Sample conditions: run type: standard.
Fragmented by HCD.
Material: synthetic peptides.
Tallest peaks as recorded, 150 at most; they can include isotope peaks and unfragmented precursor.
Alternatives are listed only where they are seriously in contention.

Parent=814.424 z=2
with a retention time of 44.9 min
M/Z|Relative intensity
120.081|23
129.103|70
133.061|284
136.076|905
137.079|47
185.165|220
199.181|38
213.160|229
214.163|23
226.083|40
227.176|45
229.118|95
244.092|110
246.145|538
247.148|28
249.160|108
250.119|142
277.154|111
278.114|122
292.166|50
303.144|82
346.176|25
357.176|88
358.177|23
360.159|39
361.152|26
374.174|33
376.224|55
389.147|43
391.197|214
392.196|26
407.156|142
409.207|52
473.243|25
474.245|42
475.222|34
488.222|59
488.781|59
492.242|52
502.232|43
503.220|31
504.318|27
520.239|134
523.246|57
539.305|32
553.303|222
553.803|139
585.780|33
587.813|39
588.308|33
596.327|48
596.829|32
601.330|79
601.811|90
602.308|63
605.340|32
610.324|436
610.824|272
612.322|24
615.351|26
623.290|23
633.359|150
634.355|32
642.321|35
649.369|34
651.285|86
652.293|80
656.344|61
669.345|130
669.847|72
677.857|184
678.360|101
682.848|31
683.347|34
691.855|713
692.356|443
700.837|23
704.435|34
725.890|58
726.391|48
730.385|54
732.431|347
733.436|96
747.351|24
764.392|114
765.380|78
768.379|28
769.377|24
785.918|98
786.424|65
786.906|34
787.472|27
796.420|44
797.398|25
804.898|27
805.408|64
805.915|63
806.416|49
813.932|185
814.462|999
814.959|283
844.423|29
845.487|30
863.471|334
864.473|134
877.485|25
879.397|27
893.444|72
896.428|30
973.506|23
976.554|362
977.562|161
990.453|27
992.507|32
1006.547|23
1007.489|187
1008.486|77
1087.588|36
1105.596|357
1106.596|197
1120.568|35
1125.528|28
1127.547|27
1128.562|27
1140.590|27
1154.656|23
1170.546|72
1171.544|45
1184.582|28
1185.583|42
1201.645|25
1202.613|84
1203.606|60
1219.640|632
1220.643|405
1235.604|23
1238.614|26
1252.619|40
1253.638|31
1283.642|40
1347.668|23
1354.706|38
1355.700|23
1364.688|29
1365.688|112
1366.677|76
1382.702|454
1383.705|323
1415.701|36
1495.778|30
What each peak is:
y1 +N	133.061
y2 +I	246.145
y3 +Y	409.207
y4 +N	523.246
y6 +LE	765.380
y10	1252.619
y11 +Y	1415.701
b2 +VL	213.160
b3 +Y	376.224
b4 +K	504.318
b5 +E	633.359
b6 +V	732.431
b7 +M	863.471
b8 +L	976.554
b8(2+)	488.781
b9 +E	1105.596
b9(2+)	553.303
b10 +N	1219.640
b10(2+)	610.324
b11 +Y	1382.702
b11(2+)	691.855
b12 +I	1495.778
y2-NH3	229.118
y3-H2O	391.197
y7-NH3	879.397
y10-NH3	1235.604
b5-H2O	615.351
b9-H2O	1087.588
b10-NH3	1202.613
b10-NH3(2+)	601.811
b11-H2O	1364.688
b11-NH3	1365.688
b11-H2O(2+)	682.848
b11-NH3(2+)	683.347
a2	185.165
a6	704.435
a11	1354.706
int(EN-H2O)	226.083
int(EN)	244.092
int(LY-CO)	249.160
int(NY-CO)	250.119
int(LY)	277.154
int(NY)	278.114
int(YK)	292.166
int(LEN)	357.176
int(EVM)	360.159
int(MLE)	374.174
int(ENY-H2O)	389.147
int(ENY)	407.156
int(EVML)	473.243
int(LENY)	520.239
immonium Y	136.076
immonium Y+i	137.079
b2+i	214.163
y2+i	247.148
int(LEN)+i	358.177
b9(2+)+i	553.803
b10-NH3(2+)+i	602.308
b10(2+)+i	610.824
b11(2+)+i	692.356
b6+i	733.436
b7+i	864.473
b8+i	977.562
b9+i	1106.596
b10+i	1220.643
a11+i	1355.700
b11+i	1383.705
Peptide matches:
1) VLYKEVMLENYIN (high)
Mods: none
Calculated mass: 1626.8327 Da
Explained intensity: 68%
Bond coverage: 11 of 12